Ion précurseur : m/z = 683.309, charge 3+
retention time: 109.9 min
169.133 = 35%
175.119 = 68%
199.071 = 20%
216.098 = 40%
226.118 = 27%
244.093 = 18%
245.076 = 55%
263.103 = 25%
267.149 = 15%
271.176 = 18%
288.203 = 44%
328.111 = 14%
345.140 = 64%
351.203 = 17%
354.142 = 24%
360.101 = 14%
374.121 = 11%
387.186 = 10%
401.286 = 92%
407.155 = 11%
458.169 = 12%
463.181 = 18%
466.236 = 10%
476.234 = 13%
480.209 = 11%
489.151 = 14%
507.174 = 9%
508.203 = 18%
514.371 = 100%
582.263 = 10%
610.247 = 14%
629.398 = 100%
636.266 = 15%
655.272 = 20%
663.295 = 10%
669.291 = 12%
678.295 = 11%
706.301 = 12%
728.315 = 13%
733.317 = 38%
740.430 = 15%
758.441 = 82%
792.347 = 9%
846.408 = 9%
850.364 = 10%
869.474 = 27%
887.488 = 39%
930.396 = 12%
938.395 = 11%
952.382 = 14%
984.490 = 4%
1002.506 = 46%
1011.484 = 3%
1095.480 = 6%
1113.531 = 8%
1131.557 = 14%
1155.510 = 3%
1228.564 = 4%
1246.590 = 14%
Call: TNEYFFDEDEEDIIIR - 0.99
Calculated monoisotopic mass: 2046.9058 Da
Source protein: Complement C3 (LOC106569365, A0A1S3LZ12)
Organism: Salmo salar
Observed mass: 2046.905 Da
Order not shown by the fragments: T1-N2
Fragment annotation:
| m/z | ion |
|---|---|
| 175.119 | y(1) |
| 199.071 | b(2)-NH3 |
| 216.098 | b(2) |
| 244.093 | internal-NE |
| 245.076 | internal-DE |
| 263.103 | internal-FD |
| 271.176 | y(2)-NH3 |
| 288.203 | y(2) |
| 328.111 | b(3)-NH3 |
| 345.140 | b(3) |
| 360.101 | internal-DED |
| 374.121 | internal-EDE |
| 401.286 | y(3) |
| 407.155 | internal-NEY |
| 480.209 | a(4) |
| 507.174 | internal-FDED |
| 508.203 | b(4) |
| 514.371 | y(4) |
| 629.398 | y(5) |
| 655.272 | b(5) |
| 740.430 | y(6)-H2O |
| 758.441 | y(6) |
| 869.474 | y(7)-H2O |
| 887.488 | y(7) |
| 984.490 | y(8)-H2O |
| 1002.506 | y(8) |
| 1131.557 | y(9) |
| 1228.564 | y(10)-H2O |
| 1246.590 | y(10) |

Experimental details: The sample under study is from Salmo salar. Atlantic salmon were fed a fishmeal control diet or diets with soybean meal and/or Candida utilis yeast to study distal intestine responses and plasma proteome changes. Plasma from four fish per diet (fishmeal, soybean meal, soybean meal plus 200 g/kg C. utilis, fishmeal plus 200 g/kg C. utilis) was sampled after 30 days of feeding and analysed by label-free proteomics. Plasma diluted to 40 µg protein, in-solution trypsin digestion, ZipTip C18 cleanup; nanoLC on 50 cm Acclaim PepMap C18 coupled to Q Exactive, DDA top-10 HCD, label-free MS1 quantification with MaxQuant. Recorded for this sample: material: blood plasma. For digestion, trypsin was used. Spectra were acquired on Q Exactive.